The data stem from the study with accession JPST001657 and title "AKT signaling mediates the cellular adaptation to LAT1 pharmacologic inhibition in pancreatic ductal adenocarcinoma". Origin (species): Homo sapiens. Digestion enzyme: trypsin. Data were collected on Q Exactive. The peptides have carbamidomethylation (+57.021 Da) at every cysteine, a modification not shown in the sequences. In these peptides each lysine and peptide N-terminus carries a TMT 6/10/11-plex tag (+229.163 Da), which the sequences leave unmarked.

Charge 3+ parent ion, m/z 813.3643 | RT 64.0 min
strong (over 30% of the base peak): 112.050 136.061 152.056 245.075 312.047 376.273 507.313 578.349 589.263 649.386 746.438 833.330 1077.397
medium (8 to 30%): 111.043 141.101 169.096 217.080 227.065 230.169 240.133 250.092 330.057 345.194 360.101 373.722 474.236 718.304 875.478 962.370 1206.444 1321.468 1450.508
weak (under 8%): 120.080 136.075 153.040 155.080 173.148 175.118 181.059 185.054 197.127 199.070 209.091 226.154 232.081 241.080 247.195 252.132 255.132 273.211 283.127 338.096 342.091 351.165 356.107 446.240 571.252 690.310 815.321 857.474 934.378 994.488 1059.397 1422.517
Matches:
1. DEDEDEDEDEIEPAAMK	secure
Modified residues: only the fixed ones | Elemental formula: C94[13C]8H158N20[15N]2O44S | Calculated mass: 2437.0732 Da | Intensity explained: 62% | Cleavages seen: 16 of 16 | Neutral mass: 2437.071 Da | Cleavage: one end was not made by the enzyme
Matched peaks:
376.273: y1
507.313: y2
578.349: y3
649.386: y4
746.438: y5
373.722: y5^2+
875.478: y6
345.194: b1
474.236: b2
589.263: b3
718.304: b4
833.330: b5
962.370: b6
1077.397: b7
1206.444: b8
1321.468: b9
1450.508: b10
857.474: y6-H2O
571.252: b3-H2O
815.321: b5-H2O
1059.397: b7-H2O
446.240: a2
690.310: a4
934.378: a6
1422.517: a10
141.101: internal PA-CO
169.096: internal PA
217.080: internal ED-CO
227.065: internal ED-H2O
240.133: internal PAA
245.075: internal ED
342.091: internal DED-H2O
360.101: internal DED
230.169: intact tag